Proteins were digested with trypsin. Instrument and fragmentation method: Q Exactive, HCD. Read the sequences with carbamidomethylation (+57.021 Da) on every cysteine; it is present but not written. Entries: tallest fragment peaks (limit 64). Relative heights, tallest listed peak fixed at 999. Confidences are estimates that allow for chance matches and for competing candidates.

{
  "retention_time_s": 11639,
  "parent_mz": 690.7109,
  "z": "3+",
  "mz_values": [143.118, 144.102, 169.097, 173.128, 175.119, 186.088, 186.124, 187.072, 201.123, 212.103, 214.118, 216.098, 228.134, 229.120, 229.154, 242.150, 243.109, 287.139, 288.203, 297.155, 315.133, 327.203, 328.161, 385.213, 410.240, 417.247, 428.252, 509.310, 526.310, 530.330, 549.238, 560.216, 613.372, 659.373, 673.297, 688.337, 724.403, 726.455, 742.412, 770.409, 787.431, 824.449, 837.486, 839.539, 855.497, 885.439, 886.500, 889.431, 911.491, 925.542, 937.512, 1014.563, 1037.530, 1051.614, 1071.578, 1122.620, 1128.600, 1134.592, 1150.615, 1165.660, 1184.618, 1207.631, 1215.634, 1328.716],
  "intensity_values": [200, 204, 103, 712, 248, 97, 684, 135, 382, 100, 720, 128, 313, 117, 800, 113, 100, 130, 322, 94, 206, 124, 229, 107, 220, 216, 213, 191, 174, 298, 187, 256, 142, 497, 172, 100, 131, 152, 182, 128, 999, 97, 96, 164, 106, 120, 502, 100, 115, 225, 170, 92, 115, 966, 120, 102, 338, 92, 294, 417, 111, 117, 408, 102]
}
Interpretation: TVGGLVSQLSGGQVQELELR
Confidence in the match: very strong, 99%
Modified residues: none
Theoretical neutral mass: 2069.1117 Da
Precursor mass error: -0.4 ppm
Matched intensity: 54%
Backbone bonds with an ion: 14 of 19
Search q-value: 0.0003
Termini: one end was not made by the enzyme
Order not fixed by the main ion series: T1-V2, G3-L5, V6-Q8
Annotation:
a(2) 173.128
y(1) 175.119
int GQ 186.088
b(2) 201.123
int VGG 214.118
int SQ 216.098
int QV 228.134
int QL 242.150
int GGQ 243.109
y(2) 288.203
b(4)-H2O 297.155
int VGGL 327.203
y(6)-H2O²⁺ 385.213
b(5)-H2O 410.240
y(3) 417.247
b(5) 428.252
b(6)-H2O 509.310
y(4) 530.330
y(5) 659.373
b(8)-H2O 724.403
b(8) 742.412
y(6)-NH3 770.409
y(6) 787.431
b(9)-H2O 837.486
b(9) 855.497
y(7) 886.500
y(8) 1014.563
y(9) 1071.578
y(10) 1128.600
b(13) 1184.618
y(11) 1215.634
y(12) 1328.716